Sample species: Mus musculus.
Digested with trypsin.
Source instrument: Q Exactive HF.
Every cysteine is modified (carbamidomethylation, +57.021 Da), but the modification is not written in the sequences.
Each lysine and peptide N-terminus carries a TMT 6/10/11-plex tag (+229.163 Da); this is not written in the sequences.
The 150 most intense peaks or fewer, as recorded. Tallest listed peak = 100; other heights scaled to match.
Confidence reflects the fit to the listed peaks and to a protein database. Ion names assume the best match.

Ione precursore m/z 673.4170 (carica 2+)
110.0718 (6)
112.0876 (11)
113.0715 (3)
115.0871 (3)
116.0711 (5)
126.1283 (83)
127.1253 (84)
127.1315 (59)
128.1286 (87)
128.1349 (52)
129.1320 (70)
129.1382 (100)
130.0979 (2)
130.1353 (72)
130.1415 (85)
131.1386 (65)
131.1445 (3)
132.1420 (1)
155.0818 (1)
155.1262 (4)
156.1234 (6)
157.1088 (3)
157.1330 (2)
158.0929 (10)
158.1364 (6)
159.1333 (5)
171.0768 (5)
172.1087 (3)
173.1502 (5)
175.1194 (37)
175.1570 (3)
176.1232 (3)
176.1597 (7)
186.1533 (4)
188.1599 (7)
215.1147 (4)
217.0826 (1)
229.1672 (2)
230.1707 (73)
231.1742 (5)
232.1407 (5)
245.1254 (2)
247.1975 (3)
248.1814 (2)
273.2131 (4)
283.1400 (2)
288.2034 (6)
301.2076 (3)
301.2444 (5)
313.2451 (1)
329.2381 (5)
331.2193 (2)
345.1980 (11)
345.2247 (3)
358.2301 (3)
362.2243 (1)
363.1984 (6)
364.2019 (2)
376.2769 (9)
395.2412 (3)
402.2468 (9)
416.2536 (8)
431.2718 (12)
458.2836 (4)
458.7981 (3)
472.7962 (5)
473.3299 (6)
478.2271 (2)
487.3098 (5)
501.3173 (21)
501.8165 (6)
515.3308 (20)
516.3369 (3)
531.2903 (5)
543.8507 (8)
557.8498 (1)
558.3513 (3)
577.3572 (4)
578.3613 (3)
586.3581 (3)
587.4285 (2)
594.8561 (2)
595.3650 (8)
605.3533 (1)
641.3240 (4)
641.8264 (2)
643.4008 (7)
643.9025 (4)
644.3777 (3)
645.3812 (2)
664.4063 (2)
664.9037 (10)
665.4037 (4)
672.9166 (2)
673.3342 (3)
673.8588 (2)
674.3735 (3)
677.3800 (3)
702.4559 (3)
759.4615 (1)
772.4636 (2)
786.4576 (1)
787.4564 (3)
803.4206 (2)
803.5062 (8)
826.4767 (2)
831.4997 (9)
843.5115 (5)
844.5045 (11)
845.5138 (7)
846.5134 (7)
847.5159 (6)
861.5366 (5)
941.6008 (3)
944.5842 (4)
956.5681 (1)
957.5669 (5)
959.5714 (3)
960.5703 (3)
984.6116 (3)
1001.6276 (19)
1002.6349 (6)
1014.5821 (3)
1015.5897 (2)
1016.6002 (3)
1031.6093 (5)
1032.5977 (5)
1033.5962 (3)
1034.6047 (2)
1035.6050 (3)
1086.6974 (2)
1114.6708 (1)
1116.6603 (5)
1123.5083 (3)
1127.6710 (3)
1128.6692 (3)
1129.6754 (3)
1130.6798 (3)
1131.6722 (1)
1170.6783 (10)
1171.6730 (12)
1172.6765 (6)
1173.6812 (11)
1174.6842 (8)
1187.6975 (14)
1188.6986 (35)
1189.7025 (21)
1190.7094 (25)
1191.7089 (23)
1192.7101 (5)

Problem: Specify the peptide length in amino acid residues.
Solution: The peptide is 8 residues long.

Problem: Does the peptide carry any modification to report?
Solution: No, there is none to report.

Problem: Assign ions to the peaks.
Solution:
ion	m/z
y1	175.1194
y2	232.1407
y3	345.2247
y4	402.2468
y5	515.3308
y6	644.3777
y7	1001.6276
y7++	501.3173
b1	345.1980
b2	702.4559
b3	831.4997
b4	944.5842
b4++	472.7962
b6++	557.8498
b7++	586.3581
y1-H2O	157.1088
y1-NH3	158.0929
y2-NH3	215.1147
y7-NH3	984.6116
b7-H2O++	577.3572
a3	803.5062
precursor-H2O++	664.4063
precursor-NH3++	664.9037
immonium R-NH3	112.0876
whole tag	230.1707
reporter ion	126.1283
reporter ion	127.1253
reporter ion	127.1315
reporter ion	128.1286
reporter ion	128.1349
reporter ion	129.1320
reporter ion	129.1382
reporter ion	130.1353
reporter ion	130.1415
reporter ion	131.1386
reporter ion	131.1445
reporter ion isotope	132.1420
y1 isotope	176.1232
whole tag isotope	231.1742
y7++ isotope	501.8165
y5 isotope	516.3369
y6 isotope	645.3812
precursor-NH3++ isotope	665.4037
y7 isotope	1002.6349

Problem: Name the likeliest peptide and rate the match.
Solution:
1. DKELGLGR	firm

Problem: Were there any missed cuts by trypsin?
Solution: 1 in total, after K2.

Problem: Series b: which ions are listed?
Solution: b1, b2, b3, b4, b6 and b7.

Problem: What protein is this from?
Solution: Calpain-1 catalytic subunit (Capn1, O35350), residues 23 to 30.

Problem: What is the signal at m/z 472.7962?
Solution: The peak at m/z 472.7962 is assigned to b4++, which represents the first 4 residues (DKEL), charge 2+.